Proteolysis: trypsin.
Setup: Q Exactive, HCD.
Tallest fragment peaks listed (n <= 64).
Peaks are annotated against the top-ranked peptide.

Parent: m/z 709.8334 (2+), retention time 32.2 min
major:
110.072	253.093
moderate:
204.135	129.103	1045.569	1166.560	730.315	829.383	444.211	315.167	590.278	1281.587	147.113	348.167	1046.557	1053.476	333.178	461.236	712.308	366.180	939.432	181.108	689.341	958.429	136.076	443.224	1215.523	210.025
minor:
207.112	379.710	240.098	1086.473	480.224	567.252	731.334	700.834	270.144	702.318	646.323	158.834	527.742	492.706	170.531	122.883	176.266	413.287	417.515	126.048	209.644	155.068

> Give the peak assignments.
147.11: y1 +K, 204.14: y2 +G, 333.18: y3 +E, 461.24: y4 +Q, 590.28: y5 +E, 689.34: y6 +V, 939.43: y8 +SY, 1053.48: y9 +N, 1166.56: y10 +L, 1281.59: y11 +D, 253.09: b2 +HD, 366.18: b3 +L, 480.22: b4 +N, 567.25: b5 +S, 730.32: b6 +Y, 829.38: b7 +V, 958.43: b8 +E, 1086.47: b9 +Q, 1215.52: b10 +E, 129.10: y1-H2O, 315.17: y3-H2O, 443.22: y4-H2O, 444.21: y4-NH3, 348.17: b3-H2O, 712.31: b6-H2O, 702.32: a6, 700.83: p-H2O^2, 110.07: imm H, 136.08: imm Y

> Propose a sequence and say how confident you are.
HDLNSYVEQEGK
How sure: 0.99
Alternatives: -